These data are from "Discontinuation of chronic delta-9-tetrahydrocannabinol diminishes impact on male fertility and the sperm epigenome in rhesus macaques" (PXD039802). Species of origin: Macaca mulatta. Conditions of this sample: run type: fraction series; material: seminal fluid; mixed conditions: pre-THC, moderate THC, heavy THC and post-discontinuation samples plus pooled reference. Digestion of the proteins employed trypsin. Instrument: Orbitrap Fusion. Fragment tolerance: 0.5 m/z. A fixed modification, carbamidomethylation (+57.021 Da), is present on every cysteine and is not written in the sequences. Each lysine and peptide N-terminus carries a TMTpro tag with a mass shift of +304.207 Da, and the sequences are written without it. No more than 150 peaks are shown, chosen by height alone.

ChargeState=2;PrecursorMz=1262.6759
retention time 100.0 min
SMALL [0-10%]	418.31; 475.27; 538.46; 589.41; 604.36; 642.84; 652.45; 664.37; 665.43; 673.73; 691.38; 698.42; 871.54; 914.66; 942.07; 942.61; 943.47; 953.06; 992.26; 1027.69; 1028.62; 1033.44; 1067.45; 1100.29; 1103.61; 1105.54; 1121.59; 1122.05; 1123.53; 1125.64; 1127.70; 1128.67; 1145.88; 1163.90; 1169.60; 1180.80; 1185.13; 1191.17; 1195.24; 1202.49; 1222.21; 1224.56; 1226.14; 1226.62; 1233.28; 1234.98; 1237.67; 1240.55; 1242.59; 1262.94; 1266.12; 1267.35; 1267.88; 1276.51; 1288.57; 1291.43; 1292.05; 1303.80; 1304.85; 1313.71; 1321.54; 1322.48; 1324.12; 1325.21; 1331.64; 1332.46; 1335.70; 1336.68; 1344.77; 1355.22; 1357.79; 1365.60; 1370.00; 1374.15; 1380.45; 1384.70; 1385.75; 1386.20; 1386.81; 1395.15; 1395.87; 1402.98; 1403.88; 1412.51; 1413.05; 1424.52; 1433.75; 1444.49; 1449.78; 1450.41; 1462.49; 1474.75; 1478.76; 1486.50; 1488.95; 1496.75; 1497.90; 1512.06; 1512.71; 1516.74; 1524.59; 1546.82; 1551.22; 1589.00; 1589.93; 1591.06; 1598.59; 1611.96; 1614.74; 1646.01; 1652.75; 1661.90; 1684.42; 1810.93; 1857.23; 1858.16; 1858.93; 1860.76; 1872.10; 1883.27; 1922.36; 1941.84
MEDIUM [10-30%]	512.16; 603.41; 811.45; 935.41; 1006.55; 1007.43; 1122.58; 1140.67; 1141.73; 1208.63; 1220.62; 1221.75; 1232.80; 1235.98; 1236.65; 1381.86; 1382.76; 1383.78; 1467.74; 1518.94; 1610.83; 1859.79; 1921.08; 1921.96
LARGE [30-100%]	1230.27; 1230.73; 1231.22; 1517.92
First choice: IGQPTLLLYVDAGPETM(+15.99)TQR picked at isotope +1 [90%]
PTMs: oxidation on M17
Theoretical neutral mass: 2522.3375 Da
Cleavages seen: 12 of 19
Source protein: Adenylate kinase 1 (AK1, A0A5F8A3Q5)
Taxon: Macaca mulatta
Peak identities:
ion	m/z
y(5)	652.45
y(8) +GPE	935.41
y(9) +A	1006.55
y(10) +D	1121.59
y(11) +V	1220.62
y(12) +Y	1383.78
y(13) +L	1496.75
y(17)	1921.08
b(1) +I	418.31
b(2) +G	475.27
b(3) +Q	603.41
b(6) +PTL	914.66
b(7) +L	1027.69
b(8) +L	1140.67
b(9) +Y	1303.80
b(10) +V	1402.98
b(11) +D	1517.92
b(12) +A	1589.00
b(13) +G	1646.01
b(15) +PE	1872.10
y(10)-18	1103.61
y(13)-18	1478.76
b(3) iso1	604.36
y(9) iso1	1007.43
b(7) iso1	1028.62
b(8) iso1	1141.73
y(12) iso1	1384.70
b(10) iso1	1403.88
y(13) iso1	1497.90
b(11) iso1	1518.94
b(12) iso1	1589.93
y(17) iso1	1921.96